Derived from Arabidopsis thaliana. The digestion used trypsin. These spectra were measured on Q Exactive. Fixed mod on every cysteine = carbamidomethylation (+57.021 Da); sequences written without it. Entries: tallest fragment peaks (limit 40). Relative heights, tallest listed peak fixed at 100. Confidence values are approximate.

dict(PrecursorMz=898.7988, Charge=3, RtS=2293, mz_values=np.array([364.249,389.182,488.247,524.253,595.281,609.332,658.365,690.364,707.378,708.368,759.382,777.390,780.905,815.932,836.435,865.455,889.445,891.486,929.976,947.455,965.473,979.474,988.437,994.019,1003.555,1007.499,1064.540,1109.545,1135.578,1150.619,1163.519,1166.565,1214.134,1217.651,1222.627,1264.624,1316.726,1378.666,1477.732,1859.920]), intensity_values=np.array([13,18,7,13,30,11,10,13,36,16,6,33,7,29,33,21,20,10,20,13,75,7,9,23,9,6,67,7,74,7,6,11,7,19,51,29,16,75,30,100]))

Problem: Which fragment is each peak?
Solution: y17 (1859.92), y12 (1378.67), y8 (965.47), y10 (1135.58), y9 (1064.54), y22^2 (1222.63), b6 (707.38), y7 (836.44), y13 (1477.73), y5 (595.28), b15^2 (815.93), y11 (1264.62), b18^2 (994.02), b16^2 (865.46), b17^2 (929.98), b11 (1217.65), y6 (708.37), b12 (1316.73), y6-18 (690.36), y8-18 (947.46), y4 (524.25), b11^2 (609.33)

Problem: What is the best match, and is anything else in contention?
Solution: LHLDEVKPEGVVNEAVEQIAYADR
Conf.: 99%
Runners-up: none in contention

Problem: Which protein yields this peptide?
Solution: CobW C-terminal domain-containing protein (At1g80480, A0A654ESB2), residues 222 to 245 (not unique: other genes encoding it, 2).

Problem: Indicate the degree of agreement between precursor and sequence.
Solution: With a calculated m/z of 898.7960, the error comes to +3.2 ppm.

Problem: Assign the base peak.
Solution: m/z 1859.920 = y17; the last 17 residues (PEGVVNEAVEQIAYADR), charge 1+.

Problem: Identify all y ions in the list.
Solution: y4, y5, y6, y7, y8, y9, y10, y11, y12, y13, y17 and y22.